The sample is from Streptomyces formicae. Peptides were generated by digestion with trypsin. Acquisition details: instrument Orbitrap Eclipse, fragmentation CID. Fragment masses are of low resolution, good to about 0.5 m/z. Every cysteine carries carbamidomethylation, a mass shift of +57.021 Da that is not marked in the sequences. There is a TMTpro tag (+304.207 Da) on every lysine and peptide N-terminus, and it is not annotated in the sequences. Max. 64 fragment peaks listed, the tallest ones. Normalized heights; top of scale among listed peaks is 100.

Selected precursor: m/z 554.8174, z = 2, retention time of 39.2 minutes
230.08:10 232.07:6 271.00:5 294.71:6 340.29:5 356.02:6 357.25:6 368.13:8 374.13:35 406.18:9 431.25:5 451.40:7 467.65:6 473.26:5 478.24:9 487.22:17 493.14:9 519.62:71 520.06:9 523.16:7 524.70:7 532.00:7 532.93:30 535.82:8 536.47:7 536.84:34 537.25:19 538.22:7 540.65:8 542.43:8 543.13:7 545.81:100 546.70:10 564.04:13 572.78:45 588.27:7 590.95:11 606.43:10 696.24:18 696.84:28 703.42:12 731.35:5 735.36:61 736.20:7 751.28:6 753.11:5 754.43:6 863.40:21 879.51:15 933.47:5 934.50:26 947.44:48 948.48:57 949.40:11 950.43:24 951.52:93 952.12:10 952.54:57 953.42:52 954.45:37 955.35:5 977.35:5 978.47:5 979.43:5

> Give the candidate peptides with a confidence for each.
#1 TSLEQAR (99%)

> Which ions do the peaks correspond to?
374.13 = y3 | 406.18 = b1 | 493.14 = b2 | 545.81 = prec-H2O++ | 588.27 = b3-H2O | 606.43 = b3 | 703.42 = y6 | 735.36 = b4 | 736.20 = b4 isotope | 863.40 = b5 | 934.50 = b6